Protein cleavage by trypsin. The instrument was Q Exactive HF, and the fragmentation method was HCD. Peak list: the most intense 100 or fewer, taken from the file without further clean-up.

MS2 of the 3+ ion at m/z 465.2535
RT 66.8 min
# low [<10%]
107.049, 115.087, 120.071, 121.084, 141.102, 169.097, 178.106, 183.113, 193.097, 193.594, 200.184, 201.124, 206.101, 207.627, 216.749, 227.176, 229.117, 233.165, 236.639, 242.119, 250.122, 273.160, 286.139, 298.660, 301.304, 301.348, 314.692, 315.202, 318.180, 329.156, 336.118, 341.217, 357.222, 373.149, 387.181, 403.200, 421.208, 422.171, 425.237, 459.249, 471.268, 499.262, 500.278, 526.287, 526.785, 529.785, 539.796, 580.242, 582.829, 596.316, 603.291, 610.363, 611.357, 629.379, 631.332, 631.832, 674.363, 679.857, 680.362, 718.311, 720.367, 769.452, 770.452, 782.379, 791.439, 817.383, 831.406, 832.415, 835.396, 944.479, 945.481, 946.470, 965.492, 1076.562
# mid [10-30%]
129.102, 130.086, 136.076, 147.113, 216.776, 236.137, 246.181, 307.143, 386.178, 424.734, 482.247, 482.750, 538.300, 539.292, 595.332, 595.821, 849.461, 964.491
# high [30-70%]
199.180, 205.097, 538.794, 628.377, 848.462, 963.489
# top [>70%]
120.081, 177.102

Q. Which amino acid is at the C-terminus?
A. Lysine [K].

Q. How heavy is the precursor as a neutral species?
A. Using (m/z − 1.00728) × 3, the mass is 1392.739 Da.

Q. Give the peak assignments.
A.
ion	m/z
y_1	147.113
y_2	246.181
y_5	628.377
y_5^2+	314.692
y_6	791.439
y_7	848.462
y_7^2+	424.734
y_8	963.489
y_8^2+	482.247
y_9^2+	538.794
y_10^2+	595.332
b_2	205.097
b_3	318.180
y_1-18	129.102
y_1-17	130.086
y_5-18	610.363
y_5-17	611.357
y_8-18	945.481
y_8-17	946.470
y_9-18^2+	529.785
a_2	177.102
precursor-18^3+	459.249
internal LI-28	199.180
internal ID-28	201.124
internal LI	227.176
internal ID	229.117
internal IDG	286.139
internal DGY	336.118
immonium F	120.081
immonium Y	136.076
immonium F isotope	121.084
a_2 isotope	178.106
internal LI-28 isotope	200.184
b_2 isotope	206.101
y_7^2+ isotope	425.237
y_8^2+ isotope	482.750
y_9^2+ isotope	539.292
y_9^2+ 2nd isotope	539.796
y_5 isotope	629.379
y_7 isotope	849.461
y_8 isotope	964.491
y_8 2nd isotope	965.492

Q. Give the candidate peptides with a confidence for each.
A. GFLIDGYPREVK, probability 0.99

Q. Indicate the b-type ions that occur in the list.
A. b2 and b3.